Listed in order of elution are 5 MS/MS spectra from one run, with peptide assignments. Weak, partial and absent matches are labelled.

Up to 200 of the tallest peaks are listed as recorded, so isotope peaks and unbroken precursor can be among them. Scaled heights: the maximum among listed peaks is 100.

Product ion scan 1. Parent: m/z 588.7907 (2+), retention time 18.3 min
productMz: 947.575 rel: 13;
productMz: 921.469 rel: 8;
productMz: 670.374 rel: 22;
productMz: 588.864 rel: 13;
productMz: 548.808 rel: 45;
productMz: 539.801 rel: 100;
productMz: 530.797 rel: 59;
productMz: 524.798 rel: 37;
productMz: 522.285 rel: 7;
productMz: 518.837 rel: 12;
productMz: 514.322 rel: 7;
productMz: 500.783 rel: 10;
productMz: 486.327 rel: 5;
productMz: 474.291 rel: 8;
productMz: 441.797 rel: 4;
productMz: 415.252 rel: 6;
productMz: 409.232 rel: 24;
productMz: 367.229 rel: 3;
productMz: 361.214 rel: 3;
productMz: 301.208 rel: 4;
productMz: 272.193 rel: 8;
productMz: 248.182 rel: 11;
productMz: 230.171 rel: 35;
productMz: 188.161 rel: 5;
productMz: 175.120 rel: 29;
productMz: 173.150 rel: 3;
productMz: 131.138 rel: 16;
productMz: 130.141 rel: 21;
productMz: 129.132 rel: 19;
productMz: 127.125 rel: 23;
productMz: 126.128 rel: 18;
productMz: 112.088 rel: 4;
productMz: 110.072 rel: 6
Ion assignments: 175.120 is y1 +R, 409.232 is y3 +PH, 301.208 is b1 +(+229.16)-A, 415.252 is b2 +N, 514.322 is b3 +V, 670.374 is b5-H3PO4, 486.327 is a3, 539.801 is precursor-H3PO4++, 110.072 is imm. H, 112.088 is imm. R-NH3, 230.171 is cleaved tag, 126.128 is reporter, 127.125 is reporter, 129.132 is reporter, 130.141 is reporter, 131.138 is reporter
Putative peptide: (+229.16)-ANVSS(+79.97)PHR
Reliability: more likely than not, 80%
Close rivals: (+229.16)-ANVS(+79.97)SPHR - less likely, 20%
Too few site-determining ions to place the modification firmly.

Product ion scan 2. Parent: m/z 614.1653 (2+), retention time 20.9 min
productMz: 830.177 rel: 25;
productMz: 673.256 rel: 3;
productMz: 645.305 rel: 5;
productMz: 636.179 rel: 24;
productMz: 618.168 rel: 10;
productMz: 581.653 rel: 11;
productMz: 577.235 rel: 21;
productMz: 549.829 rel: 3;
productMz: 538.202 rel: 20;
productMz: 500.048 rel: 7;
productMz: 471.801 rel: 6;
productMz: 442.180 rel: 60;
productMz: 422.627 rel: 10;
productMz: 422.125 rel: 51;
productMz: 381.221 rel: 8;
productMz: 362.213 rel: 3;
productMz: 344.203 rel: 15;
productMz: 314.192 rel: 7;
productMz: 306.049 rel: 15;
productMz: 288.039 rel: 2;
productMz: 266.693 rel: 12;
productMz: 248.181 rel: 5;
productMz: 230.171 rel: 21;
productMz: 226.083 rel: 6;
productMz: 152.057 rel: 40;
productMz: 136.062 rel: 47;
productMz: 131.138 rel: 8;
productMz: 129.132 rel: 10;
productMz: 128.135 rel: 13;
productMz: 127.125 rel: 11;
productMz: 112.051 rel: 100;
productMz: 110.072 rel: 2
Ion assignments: none made
Putative peptide: unassigned

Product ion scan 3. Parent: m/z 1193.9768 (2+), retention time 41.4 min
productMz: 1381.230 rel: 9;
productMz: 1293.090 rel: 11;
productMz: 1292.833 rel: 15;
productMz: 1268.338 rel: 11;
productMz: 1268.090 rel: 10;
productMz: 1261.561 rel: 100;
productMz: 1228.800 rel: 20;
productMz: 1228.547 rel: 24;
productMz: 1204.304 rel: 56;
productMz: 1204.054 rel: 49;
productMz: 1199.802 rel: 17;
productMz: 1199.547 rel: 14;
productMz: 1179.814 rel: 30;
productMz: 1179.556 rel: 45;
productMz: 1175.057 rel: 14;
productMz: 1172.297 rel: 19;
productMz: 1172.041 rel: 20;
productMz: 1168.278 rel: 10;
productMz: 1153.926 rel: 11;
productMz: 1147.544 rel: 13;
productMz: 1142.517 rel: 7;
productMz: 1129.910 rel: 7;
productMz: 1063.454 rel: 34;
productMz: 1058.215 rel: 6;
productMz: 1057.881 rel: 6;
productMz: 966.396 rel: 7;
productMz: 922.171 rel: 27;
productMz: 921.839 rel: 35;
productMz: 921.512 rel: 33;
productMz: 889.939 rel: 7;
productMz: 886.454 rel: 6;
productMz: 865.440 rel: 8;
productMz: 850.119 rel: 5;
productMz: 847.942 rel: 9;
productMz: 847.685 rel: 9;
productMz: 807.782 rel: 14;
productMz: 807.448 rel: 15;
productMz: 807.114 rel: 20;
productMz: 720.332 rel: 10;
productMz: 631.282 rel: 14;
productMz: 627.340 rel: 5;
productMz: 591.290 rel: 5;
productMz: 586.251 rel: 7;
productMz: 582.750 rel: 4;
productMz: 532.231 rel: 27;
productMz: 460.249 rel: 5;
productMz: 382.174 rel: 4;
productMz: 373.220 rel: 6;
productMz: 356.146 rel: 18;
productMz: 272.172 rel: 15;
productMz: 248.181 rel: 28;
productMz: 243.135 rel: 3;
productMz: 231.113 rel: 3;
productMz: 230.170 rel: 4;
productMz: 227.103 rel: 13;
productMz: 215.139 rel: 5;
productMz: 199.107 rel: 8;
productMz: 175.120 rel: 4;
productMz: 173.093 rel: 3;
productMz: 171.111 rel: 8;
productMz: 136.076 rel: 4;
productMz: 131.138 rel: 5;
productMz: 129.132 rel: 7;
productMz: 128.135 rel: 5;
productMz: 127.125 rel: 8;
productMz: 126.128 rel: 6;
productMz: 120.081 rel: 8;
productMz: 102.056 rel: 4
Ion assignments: none made
Putative peptide: no confident match

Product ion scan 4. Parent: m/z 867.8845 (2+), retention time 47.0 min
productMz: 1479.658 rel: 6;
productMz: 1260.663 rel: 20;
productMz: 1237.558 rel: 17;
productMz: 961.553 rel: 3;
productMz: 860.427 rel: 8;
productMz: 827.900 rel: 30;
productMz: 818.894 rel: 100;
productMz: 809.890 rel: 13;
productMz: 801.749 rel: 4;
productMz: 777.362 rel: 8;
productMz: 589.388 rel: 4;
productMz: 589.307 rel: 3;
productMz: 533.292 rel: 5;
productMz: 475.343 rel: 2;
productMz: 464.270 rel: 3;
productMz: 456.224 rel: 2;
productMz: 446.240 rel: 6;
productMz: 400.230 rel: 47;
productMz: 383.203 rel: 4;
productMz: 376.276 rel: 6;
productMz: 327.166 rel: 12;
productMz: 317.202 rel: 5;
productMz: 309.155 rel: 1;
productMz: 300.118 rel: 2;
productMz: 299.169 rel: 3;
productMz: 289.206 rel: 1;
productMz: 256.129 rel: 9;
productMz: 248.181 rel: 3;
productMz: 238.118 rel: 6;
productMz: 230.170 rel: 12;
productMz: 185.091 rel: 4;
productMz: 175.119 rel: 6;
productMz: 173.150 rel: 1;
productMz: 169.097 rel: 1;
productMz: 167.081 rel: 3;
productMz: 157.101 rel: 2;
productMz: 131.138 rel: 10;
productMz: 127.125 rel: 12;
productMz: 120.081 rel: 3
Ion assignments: 175.119 is y1 +R, 400.230 is y4 +GPA, 860.427 is y8, 317.202 is b1 +(+229.16)-S, 464.270 is b2 +F, 383.203 is y4-NH3, 533.292 is b3-H3PO4, 777.362 is b5-H3PO4, 1237.558 is b9-H3PO4, 289.206 is a1, 818.894 is precursor-H3PO4++, 169.097 is int(PA), 120.081 is imm. F, 230.170 is cleaved tag, 127.125 is reporter, 131.138 is reporter
Putative peptide: (+229.16)-SFS(+79.97)EDTLMDGPAR
Reliability: almost certain, 99%

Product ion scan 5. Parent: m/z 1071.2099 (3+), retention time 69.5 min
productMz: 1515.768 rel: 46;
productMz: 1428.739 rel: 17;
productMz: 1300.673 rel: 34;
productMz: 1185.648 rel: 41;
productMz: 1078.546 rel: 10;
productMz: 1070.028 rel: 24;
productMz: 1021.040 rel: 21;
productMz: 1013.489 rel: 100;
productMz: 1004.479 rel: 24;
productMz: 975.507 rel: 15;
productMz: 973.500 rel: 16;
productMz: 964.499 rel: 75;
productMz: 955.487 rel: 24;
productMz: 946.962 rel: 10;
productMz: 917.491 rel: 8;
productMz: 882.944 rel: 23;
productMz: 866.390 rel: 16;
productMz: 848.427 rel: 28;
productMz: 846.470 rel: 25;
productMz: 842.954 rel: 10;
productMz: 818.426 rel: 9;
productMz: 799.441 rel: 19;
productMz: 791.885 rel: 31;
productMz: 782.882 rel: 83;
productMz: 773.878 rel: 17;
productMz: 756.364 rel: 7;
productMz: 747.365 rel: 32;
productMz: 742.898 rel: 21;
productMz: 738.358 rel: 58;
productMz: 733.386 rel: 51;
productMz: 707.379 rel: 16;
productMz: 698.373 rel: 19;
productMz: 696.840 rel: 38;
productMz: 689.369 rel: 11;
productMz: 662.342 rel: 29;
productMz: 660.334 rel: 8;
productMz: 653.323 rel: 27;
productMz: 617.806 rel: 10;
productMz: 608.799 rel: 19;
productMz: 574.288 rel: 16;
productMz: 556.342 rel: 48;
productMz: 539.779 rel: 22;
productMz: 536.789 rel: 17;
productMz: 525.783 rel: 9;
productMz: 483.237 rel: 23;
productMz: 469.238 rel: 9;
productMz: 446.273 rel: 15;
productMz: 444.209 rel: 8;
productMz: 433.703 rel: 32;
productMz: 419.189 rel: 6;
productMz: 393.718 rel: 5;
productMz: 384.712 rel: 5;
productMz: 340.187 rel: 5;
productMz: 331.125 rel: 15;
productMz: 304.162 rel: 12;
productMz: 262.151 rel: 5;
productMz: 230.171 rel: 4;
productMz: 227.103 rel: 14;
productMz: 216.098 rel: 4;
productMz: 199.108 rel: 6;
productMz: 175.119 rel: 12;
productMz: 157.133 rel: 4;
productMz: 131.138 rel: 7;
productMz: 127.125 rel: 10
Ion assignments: none made
Putative peptide: not identified

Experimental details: Organism(s): Homo sapiens. The study compares two structurally related multi-kinase inhibitors, foretinib and cabozantinib, in lung cancer cells to explain their different anticancer activity. This dataset holds IMAC phosphoproteomics of H1155 cells treated with either drug or DMSO in duplicate, with all six samples combined in one TMT 6-plex pool and split into fractions. Sample conditions: strain: NCI-H1155; material: cells; health: lung cancer cell line; dose: 1 µM; time: 3 h; extract: IMAC phosphopeptide enrichment; tmt channels: DMSO vehicle, foretinib, cabozantinib (duplicates each). The proteins had been digested by trypsin. For these measurements the instrument was Q Exactive.